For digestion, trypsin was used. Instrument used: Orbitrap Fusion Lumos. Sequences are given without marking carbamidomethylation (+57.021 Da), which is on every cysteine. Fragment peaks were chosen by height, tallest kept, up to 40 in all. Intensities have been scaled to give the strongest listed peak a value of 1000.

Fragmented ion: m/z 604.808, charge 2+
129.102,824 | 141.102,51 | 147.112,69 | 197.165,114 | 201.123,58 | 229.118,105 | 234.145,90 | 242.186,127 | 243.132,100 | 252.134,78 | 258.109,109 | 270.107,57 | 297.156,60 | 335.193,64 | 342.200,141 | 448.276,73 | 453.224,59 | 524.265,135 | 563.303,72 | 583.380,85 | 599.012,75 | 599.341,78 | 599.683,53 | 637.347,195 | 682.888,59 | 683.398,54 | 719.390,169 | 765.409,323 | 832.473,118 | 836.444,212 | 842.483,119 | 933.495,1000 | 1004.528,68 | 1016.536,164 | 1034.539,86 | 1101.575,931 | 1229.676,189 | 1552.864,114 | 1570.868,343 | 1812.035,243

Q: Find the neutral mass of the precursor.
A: Result 1207.601 Da; calc: (m/z − 1.00728) × 2.

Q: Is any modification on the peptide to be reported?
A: No, none.

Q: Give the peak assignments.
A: 453.224 -> y3+ +FMR; 524.265 -> y4+ +A; 637.347 -> y5+ +L; 765.409 -> y6+ +Q; 836.444 -> y7+ +A; 933.495 -> y8+ +P; 1034.539 -> y9+ +T; 1016.536 -> y9-H2O+; 258.109 -> b3-H2O+; 297.156 -> internal PAQ

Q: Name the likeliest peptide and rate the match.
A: SSTPAQLAFMR, probability 0.99

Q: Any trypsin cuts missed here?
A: It has none.

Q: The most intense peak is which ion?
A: m/z 933.495 represents y8+, namely the last 8 residues (PAQLAFMR), charge 1+.

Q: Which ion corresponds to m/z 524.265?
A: m/z 524.265 represents y4+, namely the last 4 residues (AFMR), charge 1+.